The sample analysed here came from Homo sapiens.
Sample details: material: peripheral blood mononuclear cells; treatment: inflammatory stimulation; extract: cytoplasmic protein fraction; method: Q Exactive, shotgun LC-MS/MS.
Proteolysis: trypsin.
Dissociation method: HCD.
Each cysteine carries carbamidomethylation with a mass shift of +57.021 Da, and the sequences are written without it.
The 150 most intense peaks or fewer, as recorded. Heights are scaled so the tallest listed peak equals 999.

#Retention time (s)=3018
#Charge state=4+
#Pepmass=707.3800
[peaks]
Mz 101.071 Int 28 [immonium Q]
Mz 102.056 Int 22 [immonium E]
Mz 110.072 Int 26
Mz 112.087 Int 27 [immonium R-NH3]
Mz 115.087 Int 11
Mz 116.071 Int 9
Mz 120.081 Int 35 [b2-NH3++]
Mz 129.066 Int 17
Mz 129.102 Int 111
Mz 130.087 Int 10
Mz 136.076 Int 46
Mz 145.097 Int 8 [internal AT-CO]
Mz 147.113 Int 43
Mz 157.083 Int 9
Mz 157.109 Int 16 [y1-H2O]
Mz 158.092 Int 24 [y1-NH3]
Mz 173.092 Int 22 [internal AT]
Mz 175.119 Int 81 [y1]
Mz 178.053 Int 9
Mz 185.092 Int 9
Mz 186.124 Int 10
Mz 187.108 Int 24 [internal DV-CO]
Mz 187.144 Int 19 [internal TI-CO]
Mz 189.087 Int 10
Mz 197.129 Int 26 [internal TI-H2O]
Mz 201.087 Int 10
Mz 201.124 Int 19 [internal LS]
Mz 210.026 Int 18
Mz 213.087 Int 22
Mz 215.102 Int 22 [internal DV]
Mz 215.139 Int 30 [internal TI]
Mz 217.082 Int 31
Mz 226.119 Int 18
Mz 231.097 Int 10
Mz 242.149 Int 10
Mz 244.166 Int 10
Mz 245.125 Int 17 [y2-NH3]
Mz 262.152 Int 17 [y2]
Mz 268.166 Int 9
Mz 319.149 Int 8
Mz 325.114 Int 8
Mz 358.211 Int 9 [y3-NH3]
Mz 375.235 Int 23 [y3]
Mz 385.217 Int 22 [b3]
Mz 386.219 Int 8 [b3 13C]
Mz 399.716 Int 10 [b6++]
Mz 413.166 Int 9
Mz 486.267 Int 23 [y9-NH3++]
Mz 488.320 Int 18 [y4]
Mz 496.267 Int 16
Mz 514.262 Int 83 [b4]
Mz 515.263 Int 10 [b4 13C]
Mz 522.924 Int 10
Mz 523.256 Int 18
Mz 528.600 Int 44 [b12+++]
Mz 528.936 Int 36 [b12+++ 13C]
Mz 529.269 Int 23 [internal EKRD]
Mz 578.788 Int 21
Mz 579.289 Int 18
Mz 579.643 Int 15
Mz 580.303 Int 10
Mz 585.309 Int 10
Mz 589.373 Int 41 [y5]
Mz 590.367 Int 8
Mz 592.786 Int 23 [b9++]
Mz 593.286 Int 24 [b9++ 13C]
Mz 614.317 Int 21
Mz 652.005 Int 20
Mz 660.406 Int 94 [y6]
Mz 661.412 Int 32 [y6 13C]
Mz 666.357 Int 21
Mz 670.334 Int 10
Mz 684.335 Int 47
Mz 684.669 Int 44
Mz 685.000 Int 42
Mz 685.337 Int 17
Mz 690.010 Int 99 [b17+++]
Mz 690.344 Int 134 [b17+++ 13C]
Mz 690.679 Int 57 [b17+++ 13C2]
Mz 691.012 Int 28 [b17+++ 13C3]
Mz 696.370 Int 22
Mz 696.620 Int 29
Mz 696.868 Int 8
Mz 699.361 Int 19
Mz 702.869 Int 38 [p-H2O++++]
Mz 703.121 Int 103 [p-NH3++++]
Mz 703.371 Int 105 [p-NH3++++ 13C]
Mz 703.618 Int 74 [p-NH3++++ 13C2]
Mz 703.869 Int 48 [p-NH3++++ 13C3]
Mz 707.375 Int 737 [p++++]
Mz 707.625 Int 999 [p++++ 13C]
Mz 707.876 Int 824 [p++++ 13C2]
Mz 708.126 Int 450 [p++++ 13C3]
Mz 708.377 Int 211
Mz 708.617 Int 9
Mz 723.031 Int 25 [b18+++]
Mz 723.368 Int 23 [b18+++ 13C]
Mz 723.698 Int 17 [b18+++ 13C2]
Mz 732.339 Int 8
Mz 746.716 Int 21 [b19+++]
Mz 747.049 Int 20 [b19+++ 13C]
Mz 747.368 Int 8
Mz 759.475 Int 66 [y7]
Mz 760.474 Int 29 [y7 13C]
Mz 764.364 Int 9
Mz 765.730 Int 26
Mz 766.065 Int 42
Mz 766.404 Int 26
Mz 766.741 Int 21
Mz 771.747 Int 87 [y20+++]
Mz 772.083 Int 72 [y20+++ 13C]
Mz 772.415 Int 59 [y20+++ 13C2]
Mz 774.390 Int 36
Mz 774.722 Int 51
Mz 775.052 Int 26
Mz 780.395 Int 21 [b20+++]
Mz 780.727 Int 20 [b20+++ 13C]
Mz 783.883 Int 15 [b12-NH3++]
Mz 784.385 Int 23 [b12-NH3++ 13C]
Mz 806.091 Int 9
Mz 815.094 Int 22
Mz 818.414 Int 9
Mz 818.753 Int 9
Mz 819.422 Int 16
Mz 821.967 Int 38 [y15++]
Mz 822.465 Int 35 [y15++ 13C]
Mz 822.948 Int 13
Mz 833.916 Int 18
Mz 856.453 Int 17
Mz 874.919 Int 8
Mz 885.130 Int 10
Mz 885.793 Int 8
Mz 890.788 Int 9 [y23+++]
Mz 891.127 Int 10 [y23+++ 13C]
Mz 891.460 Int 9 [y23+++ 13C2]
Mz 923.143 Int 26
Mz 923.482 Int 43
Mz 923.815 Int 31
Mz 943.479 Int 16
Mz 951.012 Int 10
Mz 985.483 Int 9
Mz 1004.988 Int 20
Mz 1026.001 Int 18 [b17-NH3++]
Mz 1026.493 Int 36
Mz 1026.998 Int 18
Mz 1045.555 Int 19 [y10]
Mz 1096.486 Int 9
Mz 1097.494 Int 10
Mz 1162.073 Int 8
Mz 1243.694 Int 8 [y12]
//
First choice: RVEEQREQEKRDVVGNDVATILSR, confident, 99%
Calculated monoisotopic mass: 2825.4744 Da
Error: +5.8 ppm
Matched intensity: 75%
Bond coverage: 14 of 23